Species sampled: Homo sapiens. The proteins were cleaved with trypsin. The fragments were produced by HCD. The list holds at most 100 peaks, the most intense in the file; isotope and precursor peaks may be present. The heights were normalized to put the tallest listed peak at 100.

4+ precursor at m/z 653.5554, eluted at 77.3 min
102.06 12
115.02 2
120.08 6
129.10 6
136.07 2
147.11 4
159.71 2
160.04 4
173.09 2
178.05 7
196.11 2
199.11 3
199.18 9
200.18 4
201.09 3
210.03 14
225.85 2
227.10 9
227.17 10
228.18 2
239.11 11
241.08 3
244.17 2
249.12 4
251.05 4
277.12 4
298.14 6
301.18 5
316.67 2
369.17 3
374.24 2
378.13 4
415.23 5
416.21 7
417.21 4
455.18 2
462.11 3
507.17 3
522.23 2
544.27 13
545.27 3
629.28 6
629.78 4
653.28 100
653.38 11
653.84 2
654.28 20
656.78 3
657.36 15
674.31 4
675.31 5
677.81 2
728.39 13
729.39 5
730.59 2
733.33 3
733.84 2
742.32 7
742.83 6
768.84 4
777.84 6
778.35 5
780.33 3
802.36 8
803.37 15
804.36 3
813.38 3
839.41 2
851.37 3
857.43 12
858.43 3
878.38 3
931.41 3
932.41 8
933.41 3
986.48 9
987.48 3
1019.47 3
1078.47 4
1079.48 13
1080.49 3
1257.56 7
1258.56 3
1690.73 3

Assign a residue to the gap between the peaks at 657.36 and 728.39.
The separation is 71.03, consistent with alanine (A) at residue mass 71.04.

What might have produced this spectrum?
THTDSSEKELEPEAAEEALENGPK (prob. 99%)

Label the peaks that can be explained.
657.36: y6
728.39: y7
544.27: y5
102.06: immonium E
857.43: y8
239.11: b2
986.48: y9
742.32: b13(2+)
1257.56: b11
298.14: internal PEA
742.83: b13(2+) iso1
629.28: b11(2+)
129.10: y1-H2O
777.84: b14(2+)
778.35: b14(2+) iso1
415.23: y4
301.18: y3
768.84: b14-H2O(2+)
629.78: b11(2+) iso1
147.11: y1
804.36: b15-H2O(2+)
858.43: y8 iso1
1258.56: b11 iso1
813.38: b15(2+)
369.17: internal PEAA
545.27: y5 iso1
733.33: b13-H2O(2+)
677.81: b12(2+)
733.84: b13-H2O(2+) iso1
455.18: b4
244.17: y2

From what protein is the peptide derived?
Golgi resident protein GCP60 (ACBD3, Q9H3P7), residues 340 to 363.

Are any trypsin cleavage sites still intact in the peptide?
Cleavage did not occur after K8; the total is 1.